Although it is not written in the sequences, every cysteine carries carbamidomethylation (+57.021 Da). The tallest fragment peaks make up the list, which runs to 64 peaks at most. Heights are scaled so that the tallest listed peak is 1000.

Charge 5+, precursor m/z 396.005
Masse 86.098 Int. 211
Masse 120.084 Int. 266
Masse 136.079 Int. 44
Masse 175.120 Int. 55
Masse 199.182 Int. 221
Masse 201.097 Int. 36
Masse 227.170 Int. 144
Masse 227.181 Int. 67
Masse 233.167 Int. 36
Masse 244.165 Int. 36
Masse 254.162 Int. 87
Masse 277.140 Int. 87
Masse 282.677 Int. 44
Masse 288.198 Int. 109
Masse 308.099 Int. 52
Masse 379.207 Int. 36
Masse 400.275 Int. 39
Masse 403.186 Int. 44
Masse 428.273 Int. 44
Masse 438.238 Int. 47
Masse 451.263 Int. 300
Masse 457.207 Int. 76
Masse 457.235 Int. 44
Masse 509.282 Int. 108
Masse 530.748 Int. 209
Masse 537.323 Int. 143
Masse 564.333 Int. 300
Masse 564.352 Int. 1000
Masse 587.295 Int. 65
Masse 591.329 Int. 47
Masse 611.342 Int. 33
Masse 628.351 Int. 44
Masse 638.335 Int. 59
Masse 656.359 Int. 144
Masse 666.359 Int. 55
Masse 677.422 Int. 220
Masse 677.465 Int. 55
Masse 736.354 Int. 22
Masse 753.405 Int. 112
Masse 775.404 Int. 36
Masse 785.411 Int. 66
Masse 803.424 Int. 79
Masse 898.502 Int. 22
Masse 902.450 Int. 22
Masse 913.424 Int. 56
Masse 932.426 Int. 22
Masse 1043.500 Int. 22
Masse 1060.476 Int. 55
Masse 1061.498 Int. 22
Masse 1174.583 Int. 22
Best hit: RPPSAFFLFCSEHRPK
Estimated confidence: 0.99
PTMs: only the fixed ones | Calculated monoisotopic mass: 1974.9887 Da | Explained intensity: 35% | Bond coverage: 11 of 15 | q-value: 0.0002 | Species: Homo sapiens | Observed mass: 1974.989 Da | Stretches of unproven order: R1-P2, P3-S4, H13-R14, P15-K16
Assignments:
| m/z | ion |
|---|---|
| 86.098 | imm. L/I |
| 120.084 | imm. F |
| 244.165 | y2 |
| 254.162 | b2 |
| 438.238 | b4 |
| 509.282 | b5 |
| 530.748 | y8^2 |
| 537.323 | y4 |
| 587.295 | y9^2 |
| 628.351 | a6 |
| 638.335 | b6-H2O |
| 656.359 | b6 |
| 666.359 | y5 |
| 753.405 | y6 |
| 785.411 | b7-H2O |
| 803.424 | b7 |
| 898.502 | b8-H2O |
| 913.424 | y7 |

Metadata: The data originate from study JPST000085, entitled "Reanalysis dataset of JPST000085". Sample origin: Homo sapiens. Conditions of this sample: strain: 585A1 induced pluripotent stem cell line; material: cells. Protein digestion was performed with trypsin. Spectrometer: TripleTOF 5600.